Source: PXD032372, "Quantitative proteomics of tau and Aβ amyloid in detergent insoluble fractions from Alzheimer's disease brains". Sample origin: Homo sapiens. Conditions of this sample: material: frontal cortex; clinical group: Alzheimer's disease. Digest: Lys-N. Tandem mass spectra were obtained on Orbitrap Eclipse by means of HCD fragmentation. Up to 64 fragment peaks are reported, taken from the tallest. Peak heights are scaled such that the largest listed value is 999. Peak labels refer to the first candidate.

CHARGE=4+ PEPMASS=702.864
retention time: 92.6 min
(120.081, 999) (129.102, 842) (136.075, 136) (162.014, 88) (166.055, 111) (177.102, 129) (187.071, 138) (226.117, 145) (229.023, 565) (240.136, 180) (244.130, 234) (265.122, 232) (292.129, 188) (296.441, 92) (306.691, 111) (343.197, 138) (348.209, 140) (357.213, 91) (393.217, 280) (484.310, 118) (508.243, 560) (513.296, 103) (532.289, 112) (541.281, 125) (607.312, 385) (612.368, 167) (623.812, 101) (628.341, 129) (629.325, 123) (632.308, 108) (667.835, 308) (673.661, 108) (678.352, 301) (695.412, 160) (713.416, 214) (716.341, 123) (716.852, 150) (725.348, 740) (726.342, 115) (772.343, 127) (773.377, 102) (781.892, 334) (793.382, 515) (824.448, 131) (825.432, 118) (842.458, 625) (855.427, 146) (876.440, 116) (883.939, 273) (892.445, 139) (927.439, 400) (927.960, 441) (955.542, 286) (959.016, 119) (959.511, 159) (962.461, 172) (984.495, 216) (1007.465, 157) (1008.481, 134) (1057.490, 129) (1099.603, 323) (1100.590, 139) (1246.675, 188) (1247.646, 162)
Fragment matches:
m/z 120.081: imm. F
m/z 725.348: y13 2+
m/z 842.458: b7
m/z 508.243: y4
m/z 793.382: y7
m/z 927.439: y17 2+
m/z 607.312: y5
m/z 781.892: y14 2+
m/z 1099.603: b10
m/z 667.835: y12 2+
m/z 678.352: y6
m/z 955.542: b8
m/z 393.217: y3
m/z 883.939: y16 2+
m/z 244.130: internal-KD
m/z 265.122: y2
m/z 713.416: b6
m/z 1246.675: b11
m/z 292.129: internal-SGF
m/z 240.136: b2-H2O
m/z 612.368: b5
m/z 695.412: b6-H2O
m/z 959.511: b17 2+ isotope
m/z 1007.465: y9
m/z 855.427: y15 2+
m/z 348.209: b6-H2O 2+
m/z 892.445: y8
m/z 343.197: internal-LQT
m/z 187.071: internal-DA
m/z 824.448: b7-H2O
m/z 716.341: y13-H2O 2+
m/z 959.016: b17 2+
m/z 484.310: b4
m/z 825.432: b7-NH3
m/z 166.055: y1
m/z 306.691: b5 2+
m/z 632.308: y11 2+
m/z 773.377: y14-NH3 2+
m/z 623.812: y11-NH3 2+
m/z 357.213: b6 2+
Sequence: KELLQTELSGFLDAQKDVDAVDKVM(ox)
Match confidence: very strong, 99%
PTMs: oxidation on M25; Intensity explained: 69%; Backbone bonds with an ion: 20 of 24; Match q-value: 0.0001; Species: Homo sapiens; Order not shown by the fragments: K1-L4, Q15-K16